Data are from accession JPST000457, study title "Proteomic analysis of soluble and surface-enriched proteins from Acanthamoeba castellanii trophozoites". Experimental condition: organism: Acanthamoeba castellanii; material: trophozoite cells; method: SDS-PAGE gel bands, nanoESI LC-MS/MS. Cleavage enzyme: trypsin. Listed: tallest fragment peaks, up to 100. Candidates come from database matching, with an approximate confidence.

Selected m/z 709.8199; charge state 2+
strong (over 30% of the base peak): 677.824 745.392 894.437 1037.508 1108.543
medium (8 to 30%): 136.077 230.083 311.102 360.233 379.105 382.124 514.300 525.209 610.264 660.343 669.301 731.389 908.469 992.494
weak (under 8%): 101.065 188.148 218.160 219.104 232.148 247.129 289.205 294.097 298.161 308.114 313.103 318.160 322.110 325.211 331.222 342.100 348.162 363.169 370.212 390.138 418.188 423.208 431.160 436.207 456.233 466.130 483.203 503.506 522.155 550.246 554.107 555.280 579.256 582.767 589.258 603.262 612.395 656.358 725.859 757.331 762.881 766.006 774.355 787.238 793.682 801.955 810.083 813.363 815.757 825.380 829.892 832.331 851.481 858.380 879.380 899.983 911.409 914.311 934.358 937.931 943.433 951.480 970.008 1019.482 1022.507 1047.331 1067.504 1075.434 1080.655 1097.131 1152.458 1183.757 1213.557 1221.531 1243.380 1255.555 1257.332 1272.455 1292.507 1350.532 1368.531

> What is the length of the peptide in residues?
12 residues long.

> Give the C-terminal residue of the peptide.
Lysine (K).

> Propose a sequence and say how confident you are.
YM(ox)AE(me)YAQGDGRK
Confidence in the match: good, 90%
Lower-ranked matches: n/a

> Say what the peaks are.
y10 1108.543, prec-CH4SO++ 677.824, y8 894.437, y9 1037.508, b2 311.102, y7 731.389, y6 660.343, immonium Y 136.077, y3 360.233, b4 525.209, y9-H2O 1019.482, y11 1255.555, YAQ internal 363.169

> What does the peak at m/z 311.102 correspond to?
The ion at m/z 311.102 is b2, corresponding to the first 2 residues (YM), charge 1+.